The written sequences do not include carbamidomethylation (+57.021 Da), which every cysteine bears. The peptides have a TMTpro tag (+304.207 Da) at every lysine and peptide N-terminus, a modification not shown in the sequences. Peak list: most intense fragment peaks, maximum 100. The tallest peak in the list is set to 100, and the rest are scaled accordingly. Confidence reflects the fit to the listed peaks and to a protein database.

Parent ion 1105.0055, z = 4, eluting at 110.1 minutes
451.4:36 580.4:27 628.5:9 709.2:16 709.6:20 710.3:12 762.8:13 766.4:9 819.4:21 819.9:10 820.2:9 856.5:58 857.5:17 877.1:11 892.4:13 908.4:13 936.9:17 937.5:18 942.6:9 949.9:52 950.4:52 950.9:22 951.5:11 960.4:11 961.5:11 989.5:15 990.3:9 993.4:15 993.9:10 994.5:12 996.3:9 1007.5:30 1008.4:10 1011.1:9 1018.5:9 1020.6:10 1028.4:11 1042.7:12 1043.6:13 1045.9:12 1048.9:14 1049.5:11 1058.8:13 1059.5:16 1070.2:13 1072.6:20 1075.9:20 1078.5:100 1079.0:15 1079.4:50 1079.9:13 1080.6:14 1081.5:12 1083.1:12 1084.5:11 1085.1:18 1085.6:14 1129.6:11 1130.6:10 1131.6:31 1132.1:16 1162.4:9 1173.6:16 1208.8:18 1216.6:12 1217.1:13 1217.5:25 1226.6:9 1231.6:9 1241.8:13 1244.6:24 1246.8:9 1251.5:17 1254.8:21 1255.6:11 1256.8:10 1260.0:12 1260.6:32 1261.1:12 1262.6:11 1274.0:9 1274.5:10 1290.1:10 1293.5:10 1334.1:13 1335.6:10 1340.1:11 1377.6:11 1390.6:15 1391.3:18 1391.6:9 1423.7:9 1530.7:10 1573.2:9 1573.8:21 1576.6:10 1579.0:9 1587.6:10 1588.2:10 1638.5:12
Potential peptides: {"SSYSYDAPSDFINFSSLDDEGDTQNIDSWFEEK": 0.99}
Elemental formula: C183[13C]14H280N40[15N]4O71; Theoretical neutral mass: 4416.0003 Da; Error: -1.7 ppm; Explained intensity: 34%; Cleavages seen: 18 of 32; Residues the ladder does not order: S1-Y5, P8-S9, F11-I12, S16-D19, E20-N25
Ion assignments: 1078.5 b7 | 856.5 y4 | 949.9 b14 2+ | 451.4 y1 | 1007.5 b6 | 580.4 y2 | 1244.6 y7 | 709.6 y3 | 1208.8 b19 2+ | 857.5 y4 M+1 | 1390.6 y21 2+ | 989.5 b6-H2O | 1334.1 y20 2+ | 892.4 b5 | 1042.7 y5 | 1260.0 y19 2+ | 1216.6 y18 2+ | 1377.6 b10 | 1129.6 y6 | 1262.6 b9 | 1530.7 b25 2+ | 1130.6 y6 M+1 | 1008.4 b6 M+1 | 990.3 b6-H2O M+1 | 1226.6 y7-H2O

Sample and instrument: Source species: Homo sapiens. Sample conditions: material: cultured cells; mixed conditions: mesothelioma patient-derived cell lines 7T, 8T, 13T and healthy primary control cells. The protease here was trypsin. Which instrument and fragmentation? Orbitrap Fusion Lumos and CID. Expect fragment mass errors of up to 0.5 m/z.